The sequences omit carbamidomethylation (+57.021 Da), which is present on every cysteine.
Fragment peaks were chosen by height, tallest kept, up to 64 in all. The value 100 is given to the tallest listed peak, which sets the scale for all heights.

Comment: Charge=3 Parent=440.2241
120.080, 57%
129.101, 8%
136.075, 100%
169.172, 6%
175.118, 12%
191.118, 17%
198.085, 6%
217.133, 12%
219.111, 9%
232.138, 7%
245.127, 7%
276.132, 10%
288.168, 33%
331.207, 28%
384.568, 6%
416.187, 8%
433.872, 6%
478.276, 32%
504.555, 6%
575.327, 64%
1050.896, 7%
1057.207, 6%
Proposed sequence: AFQSFYPFVGR
Posterior probability: 0.99
Formula: C65H87N15O15
Share of listed intensity explained: 89%
Peak labels:
m/z 136.075: immonium Y
m/z 575.327: y5
m/z 120.080: immonium F
m/z 288.168: y5(2+)
m/z 478.276: y4
m/z 331.207: y3
m/z 191.118: a2
m/z 175.118: y1
m/z 217.133: internal-PF-28
m/z 276.132: internal-FQ
m/z 219.111: b2
m/z 416.187: b4-18
m/z 232.138: y2
m/z 245.127: internal-PF

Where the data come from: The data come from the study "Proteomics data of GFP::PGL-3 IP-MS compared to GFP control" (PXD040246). The sample was taken from Caenorhabditis elegans. The sample: material: embryos; treatment: heat stress (26 °C); extract: GFP-Trap immunoprecipitation. Proteins were proteolysed with trypsin. The instrument in this experiment was Orbitrap Exploris 480; ions were fragmented by HCD.